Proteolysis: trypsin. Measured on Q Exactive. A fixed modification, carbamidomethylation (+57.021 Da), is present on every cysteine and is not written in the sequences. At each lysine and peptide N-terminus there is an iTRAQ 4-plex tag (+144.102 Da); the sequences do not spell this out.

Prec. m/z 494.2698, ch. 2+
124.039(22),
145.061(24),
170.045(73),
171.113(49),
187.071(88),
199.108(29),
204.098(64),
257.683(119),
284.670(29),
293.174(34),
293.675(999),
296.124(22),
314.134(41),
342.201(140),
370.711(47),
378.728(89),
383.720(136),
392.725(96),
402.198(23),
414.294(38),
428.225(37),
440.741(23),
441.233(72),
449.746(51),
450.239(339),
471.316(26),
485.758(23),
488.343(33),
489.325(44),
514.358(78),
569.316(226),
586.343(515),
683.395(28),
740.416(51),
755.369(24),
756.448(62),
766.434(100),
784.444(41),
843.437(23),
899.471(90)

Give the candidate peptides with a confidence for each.
1. LRGDPTNA, 99%

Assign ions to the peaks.
mz,ion
171.11,internal PT-CO
187.07,y(2)-NH3
199.11,internal PT
204.10,y(2)
284.67,b(4)-H2O++
293.68,b(4)++
296.12,internal DPT-H2O
314.13,internal DPT
342.20,b(5)++
383.72,b(6)-H2O++
392.73,b(6)++
402.20,y(4)
414.29,b(2)
440.74,b(7)-H2O++
441.23,b(7)-NH3++
449.75,b(7)++
471.32,b(3)
485.76,parent-NH3++
569.32,b(4)-NH3
586.34,b(4)
683.40,b(5)
756.45,a(6)
766.43,b(6)-H2O
784.44,b(6)

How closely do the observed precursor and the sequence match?
Against the calculated m/z of 494.2706, the error is -1.7 ppm.

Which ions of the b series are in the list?
b2, b3, b4, b5, b6 and b7.